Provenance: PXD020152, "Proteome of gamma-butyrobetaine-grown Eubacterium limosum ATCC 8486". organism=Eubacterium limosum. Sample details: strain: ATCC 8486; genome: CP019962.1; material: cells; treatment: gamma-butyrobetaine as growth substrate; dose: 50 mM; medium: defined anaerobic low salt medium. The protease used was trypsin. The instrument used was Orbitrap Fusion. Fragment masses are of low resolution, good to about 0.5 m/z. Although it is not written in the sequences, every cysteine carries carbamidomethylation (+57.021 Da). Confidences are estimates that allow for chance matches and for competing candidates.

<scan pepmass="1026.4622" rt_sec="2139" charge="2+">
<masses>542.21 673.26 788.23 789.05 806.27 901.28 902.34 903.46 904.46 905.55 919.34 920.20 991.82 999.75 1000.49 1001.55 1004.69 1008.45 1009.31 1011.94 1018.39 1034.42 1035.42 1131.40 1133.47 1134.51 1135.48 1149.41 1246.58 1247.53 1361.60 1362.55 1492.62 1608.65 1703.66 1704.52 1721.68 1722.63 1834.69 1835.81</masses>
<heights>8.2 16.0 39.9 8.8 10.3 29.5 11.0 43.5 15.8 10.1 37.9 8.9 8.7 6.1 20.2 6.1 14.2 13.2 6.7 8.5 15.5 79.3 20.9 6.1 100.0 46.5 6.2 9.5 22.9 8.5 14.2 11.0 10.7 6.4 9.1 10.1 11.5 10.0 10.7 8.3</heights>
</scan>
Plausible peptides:
1. ELSDDMDIVMDDDNILAK (near certain, 99%)
Molecular formula: C84H138N20O35S2 | Theoretical neutral mass: 2050.9075 Da | Matched intensity: 88% | Bonds covered: 9 of 17 | Protein: DNA-directed RNA polymerase subunit beta' (rpoC, A0ABT5US91) | Species: Eubacterium limosum | Order taken from the database: E1-D5, D11-N14, A17-K18
Ions assigned: y8 at 903.46, y9 at 1034.42, y10 at 1133.47, y11 at 1246.58, y12 at 1361.60, y13 at 1492.62, b7 at 806.27, b8 at 919.34, b9 at 1018.39, b10 at 1149.41, b14 at 1608.65, b15 at 1721.68, b16 at 1834.69, b5-H2O at 542.21, b8-H2O at 901.28, b9-H2O at 1000.49, b10-H2O at 1131.40, b15-H2O at 1703.66, y6 or b6-H2O at 673.26, b7-H2O or y7 at 788.23, b8-H2O isotope at 902.34, y8 isotope at 904.46, b8 isotope at 920.20, b9-H2O isotope at 1001.55, y9 isotope at 1035.42, y10 isotope at 1134.51, y11 isotope at 1247.53, y12 isotope at 1362.55, b15-H2O isotope at 1704.52, b16 isotope at 1835.81